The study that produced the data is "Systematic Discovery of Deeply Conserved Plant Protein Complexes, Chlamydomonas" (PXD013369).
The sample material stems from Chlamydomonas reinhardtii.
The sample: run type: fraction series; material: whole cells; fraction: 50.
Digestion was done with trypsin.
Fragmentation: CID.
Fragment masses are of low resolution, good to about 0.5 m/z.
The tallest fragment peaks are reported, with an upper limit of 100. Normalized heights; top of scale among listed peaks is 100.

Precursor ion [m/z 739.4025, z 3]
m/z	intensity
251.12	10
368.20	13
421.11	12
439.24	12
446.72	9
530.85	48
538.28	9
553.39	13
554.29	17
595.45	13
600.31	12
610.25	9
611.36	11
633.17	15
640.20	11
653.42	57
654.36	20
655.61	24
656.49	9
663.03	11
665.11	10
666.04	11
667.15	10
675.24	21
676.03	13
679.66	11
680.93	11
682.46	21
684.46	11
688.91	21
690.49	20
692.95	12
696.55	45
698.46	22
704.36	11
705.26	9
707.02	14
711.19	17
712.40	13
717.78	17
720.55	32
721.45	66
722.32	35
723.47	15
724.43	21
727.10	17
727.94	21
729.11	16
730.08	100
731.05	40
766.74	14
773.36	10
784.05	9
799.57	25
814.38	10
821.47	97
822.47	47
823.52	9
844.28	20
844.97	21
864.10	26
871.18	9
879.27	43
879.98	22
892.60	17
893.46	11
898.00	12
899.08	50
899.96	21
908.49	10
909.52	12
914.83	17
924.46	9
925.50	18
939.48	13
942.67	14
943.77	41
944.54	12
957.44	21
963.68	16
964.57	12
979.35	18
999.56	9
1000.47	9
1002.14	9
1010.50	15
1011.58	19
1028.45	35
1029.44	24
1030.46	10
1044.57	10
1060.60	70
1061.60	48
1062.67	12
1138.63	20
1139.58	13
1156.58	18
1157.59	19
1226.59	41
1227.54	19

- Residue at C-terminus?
  Lysine [K].

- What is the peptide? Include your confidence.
  EEAAKAEEVAKPAAPAPAPVAAK [confident]

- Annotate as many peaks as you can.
  y12^2+	530.85
y6-H2O	538.28
b6	600.31
y7	653.42
y7 13C	654.36
b13^2+	663.03
y22^3+	696.55
b14^2+	698.46
y8	724.43
y9	821.47
y9 13C	822.47
y10	892.60
y10 13C	893.46
y19^2+	908.49
y20^2+	943.77
b9	957.44
a10 or b21^2+	1000.47
b10-H2O	1010.50
b10	1028.45
b10 13C	1029.44
y12	1060.60
y12 13C	1061.60
b11	1156.58

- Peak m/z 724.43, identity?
  m/z 724.43 is y8: the last 8 residues (APAPVAAK), charge 1+.

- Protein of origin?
  Uncharacterized protein (CHLRE_11g478800v5, A0A2K3D8I4), residues 630 to 652.

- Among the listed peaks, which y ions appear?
  y7, y8, y9, y10, y12, y19, y20 and y22.

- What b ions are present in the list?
  b6, b9, b10, b11, b13 and b14.